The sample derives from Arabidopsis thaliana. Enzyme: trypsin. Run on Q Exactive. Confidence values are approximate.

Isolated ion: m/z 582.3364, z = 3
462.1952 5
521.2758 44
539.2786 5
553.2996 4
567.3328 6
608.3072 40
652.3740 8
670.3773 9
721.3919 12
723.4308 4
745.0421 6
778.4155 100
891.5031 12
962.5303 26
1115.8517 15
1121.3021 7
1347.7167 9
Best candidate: SLAVLEGIAIGISPNYK (0.90)
Elemental formula: C80H133N19O24; Calculated monoisotopic mass: 1743.9771 Da; Mass error: +5.9 ppm; Matched intensity: 80%
Ion assignments: 521.2758 y4; 608.3072 y5; 652.3740 b7-H2O; 670.3773 b7; 721.3919 y6; 778.4155 y7; 891.5031 y8; 962.5303 y9